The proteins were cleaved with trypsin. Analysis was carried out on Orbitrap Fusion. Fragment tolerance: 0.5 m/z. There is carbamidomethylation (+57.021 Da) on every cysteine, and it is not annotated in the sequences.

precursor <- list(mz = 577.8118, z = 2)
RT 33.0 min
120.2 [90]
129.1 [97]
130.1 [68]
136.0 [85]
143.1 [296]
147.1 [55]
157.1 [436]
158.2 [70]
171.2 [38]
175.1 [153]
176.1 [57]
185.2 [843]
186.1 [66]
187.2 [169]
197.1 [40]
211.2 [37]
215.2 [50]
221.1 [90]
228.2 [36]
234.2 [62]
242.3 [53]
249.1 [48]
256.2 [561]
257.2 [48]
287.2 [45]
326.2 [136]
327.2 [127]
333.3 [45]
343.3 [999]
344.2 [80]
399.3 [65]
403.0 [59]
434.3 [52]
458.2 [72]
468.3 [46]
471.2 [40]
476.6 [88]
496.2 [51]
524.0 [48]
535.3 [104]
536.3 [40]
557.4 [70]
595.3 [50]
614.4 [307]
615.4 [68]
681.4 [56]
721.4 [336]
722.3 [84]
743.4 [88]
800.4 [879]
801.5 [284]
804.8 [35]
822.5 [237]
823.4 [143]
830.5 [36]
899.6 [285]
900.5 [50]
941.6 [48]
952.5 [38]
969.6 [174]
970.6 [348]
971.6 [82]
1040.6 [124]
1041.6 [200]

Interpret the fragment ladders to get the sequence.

The precursor at m/z 577.8118, charge 2+, has a neutral mass of 1153.609 Da.

y ions in order from the C-terminus, measured from water plus a proton (19.018):
y1 175.1: +156.1 = R
y3 343.3: +168.2 = possibly A + P (order not shown)
y4 458.2: +114.9 = D
y5 557.4: +99.2 = V
y6 614.4: +57.0 = G
y7 743.4: +129.0 = E
y8 800.4: +57.0 = G
y9 899.6: +99.2 = V
y10 970.6: +71.0 = A
y11 1041.6: +71.0 = A
The whole peptide (MH+) lies 113.0 above the last y ion, matching L/I

b ions: N-terminus first, starting mass one proton (1.007):
b2 185.2: +184.2 = possibly A + L/I, or P + S (order not shown)
b3 256.2: +71.0 = A

Sequence with mass gaps: LAAVGEGVD(168.2 Da)R. Read L as L or I.

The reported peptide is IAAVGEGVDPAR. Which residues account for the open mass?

PA weighs 168.090, for the gap of 168.2.
Calculated mass 1153.609 Da; observed 1153.609 Da.

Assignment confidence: 99%
Interpreted peaks: a2 or y1-H2O (157.1), y1 (175.1), b2 (185.2), b3 (256.2), y3-NH3 (326.2), y3 (343.3), y4 (458.2), y5 (557.4), y6 (614.4), y6 13C (615.4), y7 (743.4), y8 (800.4), y8 13C (801.5), y9 (899.6), y9 13C (900.5), y10 (970.6), y10 13C (971.6), y11 (1041.6)